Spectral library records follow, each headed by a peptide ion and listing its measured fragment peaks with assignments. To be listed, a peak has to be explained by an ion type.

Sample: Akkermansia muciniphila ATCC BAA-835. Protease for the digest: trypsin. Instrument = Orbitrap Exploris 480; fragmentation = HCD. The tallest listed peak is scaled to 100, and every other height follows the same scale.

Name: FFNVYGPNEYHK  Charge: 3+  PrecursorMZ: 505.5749
102.055 2 immonium E
110.071 6 immonium H
120.081 100 immonium F
129.102 5 y1-H2O
130.086 3 y1-NH3
136.076 26 immonium Y
147.113 4 y1
186.124 29 int(NV-CO)
214.118 10 int(NV)
262.118 15 int(FN)
266.161 4 y2-H2O
267.149 29 a2
284.172 8 y2
295.144 7 b2
301.130 2 int(YH)
361.189 4 int(FNV)
377.181 3 int(NVY)
385.184 2 y6-H2O²⁺
385.679 3 y6-NH3²⁺
394.189 8 y6²⁺
409.187 11 b3
422.700 9 y7²⁺
447.235 6 y3
480.261 3 a4
495.721 2 y8-NH3²⁺
508.256 3 b4
544.759 2 y9-H2O²⁺
558.267 1 y4-H2O
576.277 4 y4
673.296 3 y5-NH3
690.318 6 y5
770.352 1 y6-NH3
787.373 13 y6
826.379 3 y7-H2O
844.395 34 y7
989.446 2 y8-H2O
990.439 2 y8-NH3
1007.459 30 y8
1106.525 3 y9
Probability: 99%

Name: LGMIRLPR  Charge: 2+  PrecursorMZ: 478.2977
104.053 24 immonium M
112.087 10 immonium R-NH3
143.118 5 a2
171.113 14 b2
175.119 30 y1
255.146 10 y2-NH3
272.172 13 y2
302.153 14 b3
327.725 5 y5²⁺
384.730 10 y6-NH3²⁺
385.257 17 y3
393.245 8 y6²⁺
421.757 18 y7²⁺
469.292 14 precursor-H2O²⁺
469.785 51 precursor-NH3²⁺
524.329 36 y4-NH3
571.336 18 b5
637.413 36 y5-NH3
656.428 6 a6
684.422 13 b6
768.451 28 y6-NH3
781.481 11 b7
825.475 100 y7-NH3
Probability: 99%

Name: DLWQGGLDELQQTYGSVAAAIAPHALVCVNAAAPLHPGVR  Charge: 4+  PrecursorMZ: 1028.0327
136.076 36 immonium Y
159.092 100 immonium W
201.124 19 a2
315.143 30 int(WQ)
388.232 28 y7²⁺
415.197 33 b3
428.262 46 y4
543.253 17 b4
600.280 19 b5
657.297 16 b6
775.459 97 y7
846.496 29 y8
911.502 48 y18²⁺
912.001 64 y18²⁺ isotope
917.535 24 y9
947.018 21 y19²⁺
1039.079 24 y21²⁺
1039.577 47 y21²⁺ isotope
1074.610 37 y22²⁺
1102.608 18 y11
1110.119 46 y23²⁺
1110.613 85 y23²⁺ isotope
1127.553 15 b10
1159.638 27 y24²⁺
1231.676 43 y26²⁺
1232.180 73 y26²⁺ isotope
1304.696 20 y13
1313.211 21 y27²⁺
1313.713 46 y27²⁺ isotope
1403.763 16 y14
Probability: 99%